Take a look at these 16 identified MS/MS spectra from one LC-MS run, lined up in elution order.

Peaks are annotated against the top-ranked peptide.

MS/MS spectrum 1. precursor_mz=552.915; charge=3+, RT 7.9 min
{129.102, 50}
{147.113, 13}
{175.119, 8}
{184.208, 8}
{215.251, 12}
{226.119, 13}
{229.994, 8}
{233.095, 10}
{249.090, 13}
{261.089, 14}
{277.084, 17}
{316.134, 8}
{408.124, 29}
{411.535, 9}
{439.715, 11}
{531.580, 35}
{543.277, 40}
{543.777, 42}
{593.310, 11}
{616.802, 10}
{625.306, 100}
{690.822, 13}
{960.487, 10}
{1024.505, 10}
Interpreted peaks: y1-H2O (129.102), y1 (147.113), internal PQ (226.119), internal EM-CO (233.095), a2 (249.090), internal EM (261.089), b2 (277.084), b3 (408.124), prec-CH4SO+++ (531.580), y10-CH4SO++ (593.310), y10++ (625.306), y11++ (690.822), y8 (1024.505)
Top hit: M(ox)EMPQKDEM(ox)TKEK (prob. 85%) or something unlisted (prob. 15%)
Mods: oxidation on M1 and oxidation on M9; Molecular formula: C66H113N17O26S3; Cleavages seen: 4 of 12

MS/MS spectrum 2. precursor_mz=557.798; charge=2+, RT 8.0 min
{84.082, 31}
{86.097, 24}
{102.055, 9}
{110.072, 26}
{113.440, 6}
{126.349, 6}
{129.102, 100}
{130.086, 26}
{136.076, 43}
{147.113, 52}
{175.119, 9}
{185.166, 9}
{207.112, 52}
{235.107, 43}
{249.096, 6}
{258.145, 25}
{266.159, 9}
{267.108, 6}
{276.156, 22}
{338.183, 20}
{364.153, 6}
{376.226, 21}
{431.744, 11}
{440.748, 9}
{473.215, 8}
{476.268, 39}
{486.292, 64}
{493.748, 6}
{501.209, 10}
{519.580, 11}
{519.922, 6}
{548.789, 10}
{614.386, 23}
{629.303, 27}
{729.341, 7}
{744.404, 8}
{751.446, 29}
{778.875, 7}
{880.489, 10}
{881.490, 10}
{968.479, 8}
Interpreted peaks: imm(K-NH3) (84.082), imm(L/I) (86.097), imm(E) (102.055), imm(H) (110.072), y1-H2O (129.102), y1-NH3 (130.086), imm(Y) (136.076), y1 (147.113), a2 (207.112), b2 (235.107), internal EH-H2O (249.096), y2-H2O (258.145), internal HK (266.159), internal EH (267.108), y2 (276.156), b3 (364.153), y6++ (376.226), y7-H2O++ (431.744), y7++ (440.748), a4 (473.215), y8++ (476.268), y4 (486.292), b4 (501.209), prec-H2O++ (548.789), y5 (614.386), b5 (629.303), y6 (751.446), y7 (880.489), y7 isotope (881.490), b8 (968.479)
Top hit: YAEHKPIEK (prob. 99%)
Mods: none; Molecular formula: C51H79N13O15; Cleavages seen: 7 of 8

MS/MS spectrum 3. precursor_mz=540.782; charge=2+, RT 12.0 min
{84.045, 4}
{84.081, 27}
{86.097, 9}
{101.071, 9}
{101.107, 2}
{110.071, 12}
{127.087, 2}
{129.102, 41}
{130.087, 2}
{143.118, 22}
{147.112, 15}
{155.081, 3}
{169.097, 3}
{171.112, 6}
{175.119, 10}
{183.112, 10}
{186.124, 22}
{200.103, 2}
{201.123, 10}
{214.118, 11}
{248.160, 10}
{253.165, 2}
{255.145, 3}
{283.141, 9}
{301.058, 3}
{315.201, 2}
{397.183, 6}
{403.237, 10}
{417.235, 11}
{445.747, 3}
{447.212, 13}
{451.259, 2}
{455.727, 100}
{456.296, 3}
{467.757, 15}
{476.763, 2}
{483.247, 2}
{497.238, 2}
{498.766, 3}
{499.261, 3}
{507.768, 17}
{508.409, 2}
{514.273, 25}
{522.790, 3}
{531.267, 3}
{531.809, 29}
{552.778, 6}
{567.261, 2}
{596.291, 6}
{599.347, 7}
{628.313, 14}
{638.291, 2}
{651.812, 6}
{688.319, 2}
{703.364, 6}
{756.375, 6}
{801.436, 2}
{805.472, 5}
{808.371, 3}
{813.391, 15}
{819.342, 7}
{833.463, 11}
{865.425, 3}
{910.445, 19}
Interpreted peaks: imm(Q-NH3) (84.045), imm(Q) (101.071), a2 (143.118), b2 (171.112), y1 (175.119), internal PGQ (283.141), internal PGQN (397.183), y8-NH3++ (447.212), y8++ (455.727), y4-NH3 (497.238), y4 (514.273), y5 (628.313), y6 (756.375), y7 (813.391), y8 (910.445)
Top hit: AVPGQNPNQR (prob. 99%)
Mods: none; Molecular formula: C44H73N17O15; Cleavages seen: 6 of 9

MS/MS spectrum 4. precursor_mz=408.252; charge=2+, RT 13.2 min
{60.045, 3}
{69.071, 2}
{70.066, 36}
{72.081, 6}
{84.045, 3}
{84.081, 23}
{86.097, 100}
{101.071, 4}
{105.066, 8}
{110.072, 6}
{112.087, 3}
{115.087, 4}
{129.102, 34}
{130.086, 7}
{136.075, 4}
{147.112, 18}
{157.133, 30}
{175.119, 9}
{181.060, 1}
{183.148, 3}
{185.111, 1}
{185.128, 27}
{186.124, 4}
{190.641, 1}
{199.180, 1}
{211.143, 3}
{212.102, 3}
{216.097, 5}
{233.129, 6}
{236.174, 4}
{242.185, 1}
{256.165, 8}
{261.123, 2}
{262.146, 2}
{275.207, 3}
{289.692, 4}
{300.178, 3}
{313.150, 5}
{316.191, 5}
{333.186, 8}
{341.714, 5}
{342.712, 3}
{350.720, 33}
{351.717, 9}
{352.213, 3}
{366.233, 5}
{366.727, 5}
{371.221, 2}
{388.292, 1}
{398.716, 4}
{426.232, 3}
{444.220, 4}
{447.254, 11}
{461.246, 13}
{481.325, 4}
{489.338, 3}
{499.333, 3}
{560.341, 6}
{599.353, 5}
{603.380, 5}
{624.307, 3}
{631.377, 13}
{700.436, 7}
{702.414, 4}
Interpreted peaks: imm(K-NH3) (84.081), imm(L/I) (86.097), y1-H2O (129.102), y1-NH3 (130.086), y1 (147.112), a2 (157.133), b2 (185.128), internal GK (186.124), b3 (256.165), y6++ (316.191), y4 (447.254), y5 (560.341), y6 (631.377), y7 (702.414)
Top hit: LAALGKDK (prob. 98%)
Mods: none; Molecular formula: C36H66N10O11; Cleavages seen: 5 of 7

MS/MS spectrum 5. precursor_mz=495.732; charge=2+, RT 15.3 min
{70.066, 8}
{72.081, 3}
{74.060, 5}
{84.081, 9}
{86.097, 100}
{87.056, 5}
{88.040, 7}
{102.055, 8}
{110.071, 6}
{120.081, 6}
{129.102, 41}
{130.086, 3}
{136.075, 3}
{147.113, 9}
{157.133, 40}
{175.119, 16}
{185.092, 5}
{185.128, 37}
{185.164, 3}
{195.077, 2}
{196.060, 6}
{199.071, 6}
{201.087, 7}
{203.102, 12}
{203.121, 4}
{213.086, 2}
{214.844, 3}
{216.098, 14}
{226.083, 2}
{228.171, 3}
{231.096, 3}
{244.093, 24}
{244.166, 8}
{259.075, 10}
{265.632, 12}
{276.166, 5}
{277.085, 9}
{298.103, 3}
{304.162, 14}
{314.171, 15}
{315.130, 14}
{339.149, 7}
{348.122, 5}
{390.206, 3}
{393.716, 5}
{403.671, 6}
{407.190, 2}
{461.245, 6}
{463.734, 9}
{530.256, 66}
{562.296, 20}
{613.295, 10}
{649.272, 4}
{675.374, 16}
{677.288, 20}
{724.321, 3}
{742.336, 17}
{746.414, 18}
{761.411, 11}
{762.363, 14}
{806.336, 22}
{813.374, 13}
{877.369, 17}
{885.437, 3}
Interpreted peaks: imm(P) (70.066), imm(L/I) (86.097), imm(E) (102.055), a2 (157.133), y1 (175.119), b2 (185.128), internal AE (201.087), internal EM(ox)-H2O (259.075), y4++ (265.632), internal EM(ox) (277.085), y2 (304.162), b3 (314.171), y5++ (339.149), internal AEM(ox) (348.122), y6++ (403.671), prec-CH4SO++ (463.734), y4 (530.256), y5-CH4SO (613.295), y5 (677.288), y6-CH4SO (742.336), y6 (806.336), y7-CH4SO (813.374), y7 (877.369)
Top hit: IAEM(ox)PEER (prob. 99%)
Mods: oxidation on M4; Molecular formula: C40H67N11O16S; Cleavages seen: 6 of 7

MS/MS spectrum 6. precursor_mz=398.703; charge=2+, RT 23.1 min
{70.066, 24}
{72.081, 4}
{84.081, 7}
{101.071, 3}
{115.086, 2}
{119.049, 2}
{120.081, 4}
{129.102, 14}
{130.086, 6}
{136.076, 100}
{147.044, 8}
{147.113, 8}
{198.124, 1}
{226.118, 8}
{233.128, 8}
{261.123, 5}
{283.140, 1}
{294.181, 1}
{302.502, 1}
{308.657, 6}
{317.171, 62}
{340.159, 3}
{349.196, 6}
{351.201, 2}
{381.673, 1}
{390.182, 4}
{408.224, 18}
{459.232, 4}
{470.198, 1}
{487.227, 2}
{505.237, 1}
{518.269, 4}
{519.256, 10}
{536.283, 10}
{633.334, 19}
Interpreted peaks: imm(P) (70.066), imm(K-NH3) (84.081), imm(Q) (101.071), imm(F) (120.081), y1-H2O (129.102), y1-NH3 (130.086), imm(Y) (136.076), y1 (147.113), internal PQ-CO (198.124), internal PQ (226.118), a2 (233.128), b2 (261.123), internal PQG (283.140), y2 (294.181), y6-NH3++ (308.657), y6++ (317.171), internal PQGG (340.159), y3 (351.201), y4 (408.224), internal PQGGF (487.227), y5-NH3 (519.256), y5 (536.283), y6 (633.334)
Top hit: YPQGGFK (prob. 99%)
Mods: none; Molecular formula: C38H53N9O10; Cleavages seen: 6 of 6

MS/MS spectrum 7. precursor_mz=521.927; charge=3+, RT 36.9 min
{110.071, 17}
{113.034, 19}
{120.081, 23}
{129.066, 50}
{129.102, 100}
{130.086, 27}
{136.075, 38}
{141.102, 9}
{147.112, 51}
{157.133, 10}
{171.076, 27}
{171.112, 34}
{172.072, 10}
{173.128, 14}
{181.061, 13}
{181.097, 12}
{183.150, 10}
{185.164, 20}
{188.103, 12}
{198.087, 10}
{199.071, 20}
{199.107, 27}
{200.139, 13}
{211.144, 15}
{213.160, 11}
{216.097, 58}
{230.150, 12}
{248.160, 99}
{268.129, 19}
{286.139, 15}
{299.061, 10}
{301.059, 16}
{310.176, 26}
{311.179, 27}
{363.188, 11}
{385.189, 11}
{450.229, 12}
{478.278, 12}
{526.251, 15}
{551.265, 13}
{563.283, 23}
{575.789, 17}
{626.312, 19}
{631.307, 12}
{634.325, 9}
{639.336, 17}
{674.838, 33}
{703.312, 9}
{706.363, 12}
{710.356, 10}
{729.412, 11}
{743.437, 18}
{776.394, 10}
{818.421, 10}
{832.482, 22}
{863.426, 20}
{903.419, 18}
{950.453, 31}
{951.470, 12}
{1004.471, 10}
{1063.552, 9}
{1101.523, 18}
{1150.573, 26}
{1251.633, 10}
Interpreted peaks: imm(H) (110.071), y1-H2O (129.102), y1-NH3 (130.086), imm(Y) (136.075), y1 (147.112), internal PT-CO (171.112), internal PT-H2O (181.097), a2 (188.103), b2-H2O (198.087), b2-NH3 (199.071), internal PT (199.107), b2 (216.097), y2-H2O (230.150), y2 (248.160), internal PTS-H2O (268.129), internal PTS (286.139), y3 (363.188), y12+++ (450.229), y4 (526.251), y10++ (575.789), y11++ (626.312), y5 (639.336), y12++ (674.838), y6 (776.394), y7 (863.426), y8 (950.453), y10 (1150.573)
Top hit: TNPTSLSSHLYDTK (prob. 99%)
Mods: none; Molecular formula: C67H106N18O25; Cleavages seen: 11 of 13

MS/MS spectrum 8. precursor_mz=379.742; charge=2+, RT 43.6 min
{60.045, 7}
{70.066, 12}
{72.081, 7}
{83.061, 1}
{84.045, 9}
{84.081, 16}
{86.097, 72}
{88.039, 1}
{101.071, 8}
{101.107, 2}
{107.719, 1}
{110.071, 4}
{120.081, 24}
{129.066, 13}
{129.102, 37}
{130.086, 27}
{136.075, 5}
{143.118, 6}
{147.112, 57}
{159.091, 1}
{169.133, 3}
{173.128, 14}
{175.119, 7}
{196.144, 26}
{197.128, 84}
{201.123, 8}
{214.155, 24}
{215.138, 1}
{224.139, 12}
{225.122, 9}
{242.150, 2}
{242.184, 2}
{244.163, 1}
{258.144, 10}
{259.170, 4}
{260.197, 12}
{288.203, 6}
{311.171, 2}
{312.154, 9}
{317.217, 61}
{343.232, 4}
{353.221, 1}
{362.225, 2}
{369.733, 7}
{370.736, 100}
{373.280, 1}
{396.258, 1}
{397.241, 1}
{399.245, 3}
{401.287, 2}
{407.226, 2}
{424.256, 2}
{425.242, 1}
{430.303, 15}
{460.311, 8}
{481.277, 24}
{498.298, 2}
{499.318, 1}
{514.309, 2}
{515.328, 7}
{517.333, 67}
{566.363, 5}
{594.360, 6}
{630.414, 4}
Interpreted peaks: imm(S) (60.045), imm(Q-NH3) (84.045), imm(K-NH3) (84.081), imm(L/I) (86.097), a1 (101.071), imm(K) (101.107), y1-H2O (129.102), y1-NH3 (130.086), y1 (147.112), internal IS-CO (173.128), internal IS (201.123), a2 (214.155), b2-H2O (224.139), b2-NH3 (225.122), b2 (242.150), y2-H2O (242.184), internal SLG (258.144), y5++ (259.170), y2 (260.197), b3-H2O (311.171), b3-NH3 (312.154), y3 (317.217), prec-H2O++ (370.736), b4-H2O (424.256), b4-NH3 (425.242), y4 (430.303), b5-H2O (481.277), y5-H2O (499.318), y5 (517.333), b6-H2O (594.360), y6 (630.414)
Top hit: QISLGLK (prob. 98%)
Mods: none; Molecular formula: C34H63N9O10; Cleavages seen: 6 of 6

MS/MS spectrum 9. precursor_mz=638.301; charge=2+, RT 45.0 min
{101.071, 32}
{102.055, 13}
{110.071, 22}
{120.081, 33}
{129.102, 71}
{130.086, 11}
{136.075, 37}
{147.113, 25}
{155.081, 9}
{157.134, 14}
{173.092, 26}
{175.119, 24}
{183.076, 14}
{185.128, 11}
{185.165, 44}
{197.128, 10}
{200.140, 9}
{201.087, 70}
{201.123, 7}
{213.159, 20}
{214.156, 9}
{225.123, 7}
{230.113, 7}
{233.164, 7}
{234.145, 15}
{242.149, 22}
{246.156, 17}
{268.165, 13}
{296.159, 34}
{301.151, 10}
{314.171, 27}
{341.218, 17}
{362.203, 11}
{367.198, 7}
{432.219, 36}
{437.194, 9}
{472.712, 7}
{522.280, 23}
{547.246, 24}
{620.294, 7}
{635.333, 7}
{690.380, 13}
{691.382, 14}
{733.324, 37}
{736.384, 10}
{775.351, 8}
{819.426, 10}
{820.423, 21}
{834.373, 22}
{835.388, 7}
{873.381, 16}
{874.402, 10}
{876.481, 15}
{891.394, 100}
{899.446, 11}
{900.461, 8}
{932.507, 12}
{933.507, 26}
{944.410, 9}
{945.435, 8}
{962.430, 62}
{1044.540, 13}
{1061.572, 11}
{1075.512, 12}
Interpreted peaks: a1 (102.055), internal AL-CO (157.134), a2 (173.092), y1 (175.119), b2-H2O (183.076), internal AL (185.128), b2 (201.087), internal AGT (230.113), internal LAG (242.149), y2 (246.156), b3-H2O (296.159), b3 (314.171), b4-H2O (367.198), y4 (432.219), y8-H2O++ (437.194), y9-H2O++ (472.712), y5 (547.246), y6 (733.324), y7 (834.373), y8-H2O (873.381), y8 (891.394), y9 (962.430), y10 (1075.512)
Top hit: EALAGTWDGEAR (prob. 99%)
Mods: none; Molecular formula: C54H82N16O20; Cleavages seen: 9 of 11
Likely also present: VLQLESQIQSK [z=2] - y1 (147.113), b2 (213.159), y2 (234.145), b3 (341.218), y3 (362.203), y6 (690.380), y8 (932.507)

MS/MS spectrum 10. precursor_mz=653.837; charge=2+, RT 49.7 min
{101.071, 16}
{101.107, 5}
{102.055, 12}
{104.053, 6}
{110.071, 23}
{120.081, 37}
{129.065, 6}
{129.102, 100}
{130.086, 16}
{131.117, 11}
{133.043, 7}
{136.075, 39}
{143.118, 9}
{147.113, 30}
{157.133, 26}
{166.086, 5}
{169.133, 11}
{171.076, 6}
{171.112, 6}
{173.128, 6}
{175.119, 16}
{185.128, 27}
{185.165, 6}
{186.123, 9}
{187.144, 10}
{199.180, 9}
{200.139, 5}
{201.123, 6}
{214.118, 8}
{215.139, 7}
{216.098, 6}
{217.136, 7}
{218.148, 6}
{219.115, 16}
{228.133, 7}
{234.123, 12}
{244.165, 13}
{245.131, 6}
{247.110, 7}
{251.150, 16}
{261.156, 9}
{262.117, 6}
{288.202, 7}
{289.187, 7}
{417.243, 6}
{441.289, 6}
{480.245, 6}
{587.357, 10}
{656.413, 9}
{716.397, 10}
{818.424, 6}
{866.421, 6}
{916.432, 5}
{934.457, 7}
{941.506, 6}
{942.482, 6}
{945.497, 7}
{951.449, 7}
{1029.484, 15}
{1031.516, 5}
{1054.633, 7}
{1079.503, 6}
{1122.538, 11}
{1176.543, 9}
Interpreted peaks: imm(K) (101.107), imm(E) (102.055), imm(M) (104.053), y1-H2O (129.102), y1-NH3 (130.086), y1 (147.113), a2 (219.115), b2 (247.110), y2 (261.156), y7 (818.424)
Top hit: M(ox)VELITDEVNK (prob. 90%)
Mods: oxidation on M1; Molecular formula: C55H95N13O21S; Cleavages seen: 4 of 10

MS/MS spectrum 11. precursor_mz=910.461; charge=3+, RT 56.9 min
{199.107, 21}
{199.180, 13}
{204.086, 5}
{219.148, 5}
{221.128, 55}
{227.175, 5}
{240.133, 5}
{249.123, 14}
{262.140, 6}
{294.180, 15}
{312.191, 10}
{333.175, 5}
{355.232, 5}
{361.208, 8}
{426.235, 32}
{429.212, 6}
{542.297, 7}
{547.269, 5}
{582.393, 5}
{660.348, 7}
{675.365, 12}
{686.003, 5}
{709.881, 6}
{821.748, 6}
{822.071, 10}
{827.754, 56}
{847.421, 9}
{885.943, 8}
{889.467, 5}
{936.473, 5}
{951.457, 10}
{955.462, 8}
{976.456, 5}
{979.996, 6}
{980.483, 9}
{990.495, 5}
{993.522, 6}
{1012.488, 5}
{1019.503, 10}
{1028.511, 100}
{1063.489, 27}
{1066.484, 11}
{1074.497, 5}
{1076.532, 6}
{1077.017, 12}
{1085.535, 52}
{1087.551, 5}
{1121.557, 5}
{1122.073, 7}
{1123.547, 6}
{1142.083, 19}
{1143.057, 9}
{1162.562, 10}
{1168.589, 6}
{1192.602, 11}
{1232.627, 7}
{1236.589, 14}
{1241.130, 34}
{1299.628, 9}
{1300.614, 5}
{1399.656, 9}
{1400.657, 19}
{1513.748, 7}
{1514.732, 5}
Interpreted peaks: internal PT (199.107), a2 (221.128), b2 (249.123), y2 (262.140), internal PTI-H2O (294.180), internal PTI (312.191), y3 (361.208), internal PTIN (426.235), b4-H2O (429.212), b5-H2O (542.297), y5 (547.269), y6 (675.365), y24+++ (827.754), y8 (847.421), y17++ (885.943), y18++ (936.473), y9 (976.456), y19++ (979.996), b20-NH3++ (1019.503), y20++ (1028.511), y10 (1063.489), y21-H2O++ (1076.532), y21-NH3++ (1077.017), y21++ (1085.535), y22++ (1142.083), y11 (1162.562), y23++ (1192.602), y24-NH3++ (1232.627), y24++ (1241.130), y12 (1299.628), y13 (1400.657), y14 (1513.748)
Top hit: TFPTINPSTGTVITHVSEGDKADVDK (prob. 99%)
Mods: none; Molecular formula: C118H189N31O43; Cleavages seen: 19 of 25
Likely also present: IIQKVQDYVNKYGLDYQQAQGEK [z=3] - b2 (227.175), y3 (333.175), b3 (355.232), b5 (582.393), y8 (951.457), y9 (1066.484), y11 (1236.589), y12 (1399.656)

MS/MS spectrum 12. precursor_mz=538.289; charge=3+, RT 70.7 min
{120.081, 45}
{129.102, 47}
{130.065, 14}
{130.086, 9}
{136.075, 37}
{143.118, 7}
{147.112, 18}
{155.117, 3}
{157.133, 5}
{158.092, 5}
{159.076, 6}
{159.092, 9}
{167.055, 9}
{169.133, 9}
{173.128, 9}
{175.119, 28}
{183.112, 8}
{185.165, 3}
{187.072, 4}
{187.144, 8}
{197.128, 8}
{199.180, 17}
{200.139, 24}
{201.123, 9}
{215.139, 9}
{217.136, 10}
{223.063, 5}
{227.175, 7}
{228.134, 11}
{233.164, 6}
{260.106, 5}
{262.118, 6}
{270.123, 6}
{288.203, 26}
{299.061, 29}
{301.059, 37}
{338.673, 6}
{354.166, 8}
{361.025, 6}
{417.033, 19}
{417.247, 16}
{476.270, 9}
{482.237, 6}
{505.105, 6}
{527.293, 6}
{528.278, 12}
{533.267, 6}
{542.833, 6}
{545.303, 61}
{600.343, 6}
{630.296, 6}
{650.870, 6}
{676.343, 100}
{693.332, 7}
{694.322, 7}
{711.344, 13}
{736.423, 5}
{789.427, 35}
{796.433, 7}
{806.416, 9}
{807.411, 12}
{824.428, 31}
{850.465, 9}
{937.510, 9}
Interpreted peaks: imm(F) (120.081), imm(Y) (136.075), y1-NH3 (158.092), internal TG (159.076), y1 (175.119), internal LI-CO (199.180), internal LI (227.175), internal MQ (260.106), internal FN (262.118), y2 (288.203), y5++ (338.673), y3 (417.247), y4-H2O (527.293), y4-NH3 (528.278), y4 (545.303), y5 (676.343), b6-H2O (693.332), b6-NH3 (694.322), b6 (711.344), y6 (789.427), a7 (796.433), b7-H2O (806.416), b7 (824.428), b8 (937.510)
Top hit: YKFNTGLIMQELR (prob. 98%)
Mods: none; Molecular formula: C73H117N19O20S; Cleavages seen: 7 of 12

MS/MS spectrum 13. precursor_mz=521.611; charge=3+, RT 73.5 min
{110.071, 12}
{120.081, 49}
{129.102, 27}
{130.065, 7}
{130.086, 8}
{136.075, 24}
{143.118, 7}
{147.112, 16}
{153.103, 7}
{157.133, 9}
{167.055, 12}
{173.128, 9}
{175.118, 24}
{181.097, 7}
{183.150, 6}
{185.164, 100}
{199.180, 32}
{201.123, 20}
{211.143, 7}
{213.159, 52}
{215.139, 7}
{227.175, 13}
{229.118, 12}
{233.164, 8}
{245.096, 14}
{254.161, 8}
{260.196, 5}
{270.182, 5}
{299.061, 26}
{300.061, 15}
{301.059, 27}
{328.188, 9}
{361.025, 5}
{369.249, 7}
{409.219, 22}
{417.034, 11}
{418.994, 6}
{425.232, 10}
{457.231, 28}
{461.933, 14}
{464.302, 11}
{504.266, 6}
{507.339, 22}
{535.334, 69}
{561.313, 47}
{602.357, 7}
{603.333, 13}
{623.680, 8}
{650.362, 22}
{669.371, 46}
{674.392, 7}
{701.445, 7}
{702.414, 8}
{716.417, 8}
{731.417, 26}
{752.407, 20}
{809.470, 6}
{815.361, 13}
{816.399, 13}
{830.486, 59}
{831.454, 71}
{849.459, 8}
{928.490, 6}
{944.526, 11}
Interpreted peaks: imm(F) (120.081), y1 (175.118), y3 (409.219), y7-CH4SO++ (425.232), y7++ (457.231), internal PRPLA (535.334), b5-H2O (561.313), b6 (650.362), y5 (669.371), y6-CH4SO (752.407), y6 (816.399), y7-CH4SO (849.459)
Top hit: DPRPLAPM(ox)FLSFR (prob. 90%)
Mods: oxidation on M8; Molecular formula: C72H111N19O18S; Cleavages seen: 5 of 12
Likely also present: VLDIVDELK [z=2] - y1 (147.112), b2 (213.159), y2 (260.196), b3 (328.188), y4 (504.266), y5 (603.333), y6 (716.417), y8 (944.526)

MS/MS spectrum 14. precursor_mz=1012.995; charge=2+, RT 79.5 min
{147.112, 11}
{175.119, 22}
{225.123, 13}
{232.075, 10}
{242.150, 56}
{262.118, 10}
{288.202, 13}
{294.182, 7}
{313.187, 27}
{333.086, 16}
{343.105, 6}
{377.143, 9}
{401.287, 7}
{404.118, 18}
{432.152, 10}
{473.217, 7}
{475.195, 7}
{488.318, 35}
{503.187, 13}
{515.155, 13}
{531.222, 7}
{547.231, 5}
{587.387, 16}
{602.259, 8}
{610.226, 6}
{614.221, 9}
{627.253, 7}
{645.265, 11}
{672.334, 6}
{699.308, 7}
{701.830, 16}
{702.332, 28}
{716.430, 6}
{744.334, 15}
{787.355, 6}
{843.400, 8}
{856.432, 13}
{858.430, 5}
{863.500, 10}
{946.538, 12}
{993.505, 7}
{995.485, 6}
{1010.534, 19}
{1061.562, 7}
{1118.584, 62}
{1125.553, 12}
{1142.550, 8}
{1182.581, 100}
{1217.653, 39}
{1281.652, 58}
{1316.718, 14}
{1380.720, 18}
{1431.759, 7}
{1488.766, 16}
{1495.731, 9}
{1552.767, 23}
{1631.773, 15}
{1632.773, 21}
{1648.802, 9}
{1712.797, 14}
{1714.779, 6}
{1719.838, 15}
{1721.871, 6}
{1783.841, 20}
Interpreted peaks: y1 (175.119), b2-NH3 (225.123), internal AC(cam) (232.075), b2 (242.150), y2 (288.202), b3 (313.187), internal C(cam)GD (333.086), y3 (401.287), internal C(cam)GDV (432.152), b4 (473.217), y4 (488.318), y5 (587.387), b6-H2O (627.253), b6 (645.265), y6 (716.430), b7 (744.334), b8 (843.400), y7 (863.500), y8-CH4SO (946.538), y8-NH3 (993.505), y8 (1010.534), y9-CH4SO (1061.562), y10-CH4SO (1118.584), y9 (1125.553), y10 (1182.581), y11-CH4SO (1217.653), y11 (1281.652), y12-CH4SO (1316.718), y12 (1380.720), y14-CH4SO (1488.766), y14 (1552.767), y15-CH4SO (1648.802), y15 (1712.797), y16-CH4SO (1719.838), y16 (1783.841)
Top hit: LQAC(cam)GDVVGDM(ox)FEVSIIR (prob. 99%)
Mods: carbamidomethylation on C4 and oxidation on M11; Molecular formula: C86H141N23O29S2; Cleavages seen: 15 of 17

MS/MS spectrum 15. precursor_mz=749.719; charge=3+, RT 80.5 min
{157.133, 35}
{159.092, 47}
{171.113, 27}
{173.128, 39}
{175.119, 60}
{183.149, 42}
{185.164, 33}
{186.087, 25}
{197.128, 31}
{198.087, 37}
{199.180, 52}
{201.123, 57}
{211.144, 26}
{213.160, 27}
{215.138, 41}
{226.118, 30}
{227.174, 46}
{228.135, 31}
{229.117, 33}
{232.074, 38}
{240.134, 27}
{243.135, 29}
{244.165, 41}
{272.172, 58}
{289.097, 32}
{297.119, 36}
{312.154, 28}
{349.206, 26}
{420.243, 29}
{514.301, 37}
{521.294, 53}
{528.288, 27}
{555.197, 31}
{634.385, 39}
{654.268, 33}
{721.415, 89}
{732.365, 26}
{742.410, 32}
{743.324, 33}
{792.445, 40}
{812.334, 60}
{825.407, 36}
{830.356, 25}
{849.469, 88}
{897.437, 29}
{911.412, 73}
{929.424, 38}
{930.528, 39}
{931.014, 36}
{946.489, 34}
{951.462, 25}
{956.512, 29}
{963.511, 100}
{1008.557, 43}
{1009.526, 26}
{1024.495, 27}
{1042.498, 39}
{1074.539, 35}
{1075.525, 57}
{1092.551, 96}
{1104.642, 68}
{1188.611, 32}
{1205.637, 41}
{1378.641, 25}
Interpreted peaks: internal VA (171.113), internal SL-CO (173.128), internal VL-CO (185.164), internal GQ (186.087), internal LT-H2O (197.128), internal LL-CO (199.180), internal SL (201.123), internal VL (213.160), internal LT (215.138), internal LL (227.174), internal EV (229.117), internal LE (243.135), b3-H2O (297.119), y3 (349.206), y4 (420.243), y5 (521.294), b5-H2O (555.197), y6 (634.385), b6-H2O (654.268), y7 (721.415), b7 (743.324), y8 (792.445), b8-H2O (812.334), b8 (830.356), y9 (849.469), b9-H2O (911.412), b9 (929.424), y10-NH3 (946.489), y10 (963.511), b10-H2O (1024.495), b10 (1042.498), y11-H2O (1074.539), y11-NH3 (1075.525), y11 (1092.551), y12-NH3 (1188.611), y12 (1205.637)
Top hit: EGQEEVASVLLENGASLTATTK (prob. 99%)
Mods: none; Molecular formula: C94H159N25O38; Cleavages seen: 13 of 21

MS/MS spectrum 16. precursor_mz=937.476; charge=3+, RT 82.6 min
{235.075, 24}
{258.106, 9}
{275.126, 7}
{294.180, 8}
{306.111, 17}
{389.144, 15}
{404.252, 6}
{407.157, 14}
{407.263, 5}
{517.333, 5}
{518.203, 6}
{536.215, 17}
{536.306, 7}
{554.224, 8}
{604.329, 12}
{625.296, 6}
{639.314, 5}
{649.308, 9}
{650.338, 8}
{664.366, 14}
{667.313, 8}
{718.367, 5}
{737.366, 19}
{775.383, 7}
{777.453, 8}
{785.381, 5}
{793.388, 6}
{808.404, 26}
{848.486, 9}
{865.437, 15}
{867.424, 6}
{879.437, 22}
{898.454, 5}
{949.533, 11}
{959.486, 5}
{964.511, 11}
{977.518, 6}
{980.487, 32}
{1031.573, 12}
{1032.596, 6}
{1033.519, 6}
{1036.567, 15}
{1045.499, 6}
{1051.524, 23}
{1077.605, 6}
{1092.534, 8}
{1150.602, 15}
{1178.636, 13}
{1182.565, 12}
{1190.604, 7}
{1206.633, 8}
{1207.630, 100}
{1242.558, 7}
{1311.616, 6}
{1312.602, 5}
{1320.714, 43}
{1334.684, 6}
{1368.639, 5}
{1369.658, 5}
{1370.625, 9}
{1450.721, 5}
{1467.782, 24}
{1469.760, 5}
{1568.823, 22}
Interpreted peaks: b2 (275.126), y6 (604.329), b10++ (625.296), y7 (718.367), b6 (785.381), y8 (865.437), b15++ (867.424), b7 (898.454), y9 (964.511), b8 (1045.499), y10 (1077.605), y11 (1206.633), y13 (1334.684)
Top hit: HHPLNWIM(ox)FGLNGAEIVFNPSATTK (prob. 90%)
Mods: oxidation on M8; Molecular formula: C129H192N34O35S; Cleavages seen: 12 of 24
Likely also present: EKLC(cam)YVALDFEQEMATAASSSSLEK [z=3] - y7 (737.366), b6 (793.388), y8 (808.404), y9 (879.437), y10 (980.487), y11 (1051.524), b9 (1092.534), y12 (1182.565), b11 (1368.639)

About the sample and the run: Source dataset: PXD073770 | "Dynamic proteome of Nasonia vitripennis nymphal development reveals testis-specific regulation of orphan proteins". The biological material was derived from Nasonia vitripennis. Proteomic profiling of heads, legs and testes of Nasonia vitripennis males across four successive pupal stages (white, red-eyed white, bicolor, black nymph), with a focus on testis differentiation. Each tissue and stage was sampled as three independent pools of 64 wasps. Peptides were produced with trypsin as the protease. Run on Q Exactive HF.